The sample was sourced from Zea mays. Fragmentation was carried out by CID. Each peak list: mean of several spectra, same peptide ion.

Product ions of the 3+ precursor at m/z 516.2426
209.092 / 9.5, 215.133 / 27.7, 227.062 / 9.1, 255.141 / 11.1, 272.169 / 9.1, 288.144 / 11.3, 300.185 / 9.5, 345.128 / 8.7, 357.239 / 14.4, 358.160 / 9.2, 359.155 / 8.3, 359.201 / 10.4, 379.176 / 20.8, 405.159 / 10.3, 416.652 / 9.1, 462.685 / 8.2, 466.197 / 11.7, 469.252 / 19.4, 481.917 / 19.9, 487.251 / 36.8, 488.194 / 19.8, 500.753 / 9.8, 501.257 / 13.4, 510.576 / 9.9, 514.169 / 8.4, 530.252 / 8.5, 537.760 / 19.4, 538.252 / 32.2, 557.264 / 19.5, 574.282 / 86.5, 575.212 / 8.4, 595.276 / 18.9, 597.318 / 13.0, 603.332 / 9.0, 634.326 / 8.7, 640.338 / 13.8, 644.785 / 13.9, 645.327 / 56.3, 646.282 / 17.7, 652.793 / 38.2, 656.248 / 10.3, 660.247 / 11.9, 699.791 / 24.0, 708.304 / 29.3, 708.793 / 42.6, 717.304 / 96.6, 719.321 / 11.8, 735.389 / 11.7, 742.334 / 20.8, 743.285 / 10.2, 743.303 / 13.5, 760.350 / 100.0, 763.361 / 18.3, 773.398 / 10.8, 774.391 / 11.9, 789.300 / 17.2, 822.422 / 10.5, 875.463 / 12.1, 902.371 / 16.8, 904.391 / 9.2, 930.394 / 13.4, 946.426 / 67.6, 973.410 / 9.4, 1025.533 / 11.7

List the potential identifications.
{"LEDDKWDASQSPR": "99%"}

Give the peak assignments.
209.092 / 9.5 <?>, 215.133 / 27.7 <a2>, 227.062 / 9.1 <?>, 255.141 / 11.1 <y2-NH3>, 272.169 / 9.1 <y2>, 288.144 / 11.3 <?>, 300.185 / 9.5 <?>, 345.128 / 8.7 <?>, 357.239 / 14.4 <?>, 358.160 / 9.2 <b3>, 359.155 / 8.3 <int(DDK)>, 359.201 / 10.4 <y3>, 379.176 / 20.8 <?>, 405.159 / 10.3 <?>, 416.652 / 9.1 <?>, 462.685 / 8.2 <?>, 466.197 / 11.7 <?>, 469.252 / 19.4 <y4-H2O>, 481.917 / 19.9 <?>, 487.251 / 36.8 <y4>, 488.194 / 19.8 <int(EDDK)>, 500.753 / 9.8 <?>, 501.257 / 13.4 <?>, 510.576 / 9.9 <p-NH3³⁺>, 514.169 / 8.4 <?>, 530.252 / 8.5 <?>, 537.760 / 19.4 <y9²⁺>, 538.252 / 32.2 <?>, 557.264 / 19.5 <y5-NH3>, 574.282 / 86.5 <y5>, 575.212 / 8.4 <?>, 595.276 / 18.9 <y10²⁺>, 597.318 / 13.0 <?>, 603.332 / 9.0 <?>, 634.326 / 8.7 <?>, 640.338 / 13.8 <?>, 644.785 / 13.9 <?>, 645.327 / 56.3 <y6>, 646.282 / 17.7 <?>, 652.793 / 38.2 <y11²⁺>, 656.248 / 10.3 <?>, 660.247 / 11.9 <?>, 699.791 / 24.0 <?>, 708.304 / 29.3 <y12-H2O²⁺>, 708.793 / 42.6 <y12-NH3²⁺>, 717.304 / 96.6 <y12²⁺>, 719.321 / 11.8 <?>, 735.389 / 11.7 <?>, 742.334 / 20.8 <y7-H2O>, 743.285 / 10.2 <?>, 743.303 / 13.5 <y7-NH3>, 760.350 / 100.0 <y7>, 763.361 / 18.3 <?>, 773.398 / 10.8 <?>, 774.391 / 11.9 <?>, 789.300 / 17.2 <?>, 822.422 / 10.5 <?>, 875.463 / 12.1 <?>, 902.371 / 16.8 <b7>, 904.391 / 9.2 <?>, 930.394 / 13.4 <?>, 946.426 / 67.6 <y8>, 973.410 / 9.4 <b8>, 1025.533 / 11.7 <?>

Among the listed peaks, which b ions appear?
b3, b7 and b8.

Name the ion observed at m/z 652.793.
Peak at m/z 652.793, assigned y11²⁺: the last 11 residues (DDKWDASQSPR), charge 2+.

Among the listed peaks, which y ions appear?
y2, y3, y4, y5, y6, y7, y8, y9, y10, y11 and y12.

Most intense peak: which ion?
Peak at m/z 760.350, assigned y7: the last 7 residues (DASQSPR), charge 1+.